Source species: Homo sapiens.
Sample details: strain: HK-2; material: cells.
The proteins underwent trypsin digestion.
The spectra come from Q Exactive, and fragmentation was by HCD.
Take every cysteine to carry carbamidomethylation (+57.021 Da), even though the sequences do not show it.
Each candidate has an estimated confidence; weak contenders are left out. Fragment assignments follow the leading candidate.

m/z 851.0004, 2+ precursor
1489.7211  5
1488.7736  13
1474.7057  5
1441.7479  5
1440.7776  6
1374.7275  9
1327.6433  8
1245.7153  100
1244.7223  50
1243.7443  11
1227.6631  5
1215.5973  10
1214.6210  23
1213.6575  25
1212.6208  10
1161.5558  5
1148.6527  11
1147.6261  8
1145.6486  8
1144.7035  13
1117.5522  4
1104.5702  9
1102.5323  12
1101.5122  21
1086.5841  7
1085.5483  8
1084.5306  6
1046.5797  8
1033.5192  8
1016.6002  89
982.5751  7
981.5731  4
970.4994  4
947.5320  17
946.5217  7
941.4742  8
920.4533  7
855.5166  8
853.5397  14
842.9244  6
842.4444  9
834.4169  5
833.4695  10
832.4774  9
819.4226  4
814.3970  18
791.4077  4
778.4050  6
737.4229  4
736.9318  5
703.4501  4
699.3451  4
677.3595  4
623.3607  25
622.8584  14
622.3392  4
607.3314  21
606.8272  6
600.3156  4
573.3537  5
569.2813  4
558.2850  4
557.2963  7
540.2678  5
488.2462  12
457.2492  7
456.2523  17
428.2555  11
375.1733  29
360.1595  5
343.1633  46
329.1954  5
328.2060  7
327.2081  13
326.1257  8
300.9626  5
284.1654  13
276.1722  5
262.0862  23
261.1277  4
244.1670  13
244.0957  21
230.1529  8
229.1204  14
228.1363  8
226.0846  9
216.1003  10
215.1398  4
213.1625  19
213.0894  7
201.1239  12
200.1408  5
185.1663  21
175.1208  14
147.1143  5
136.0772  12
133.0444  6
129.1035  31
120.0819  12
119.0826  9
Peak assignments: imm(F) (120.0819) | y1 (175.1208) | a2 (201.1239) | b2 (229.1204) | int. TKP (327.2081) | b3 (343.1633) | a4 (428.2555) | b4 (456.2523) | b5-17 (540.2678) | b5 (557.2963) | y11^2+ (623.3607) | y13^2+ (736.9318) | y9 (1016.6002) | y10 (1144.7035) | y11 (1245.7153)
Top candidate: DINITKPASVFVQLR
Match confidence: good
Elemental formula: C77H129N21O22 | Mass error: +14.2 ppm | Precursor neutral mass: 1699.986 Da | Order taken from the database: D1-I2, P7-L14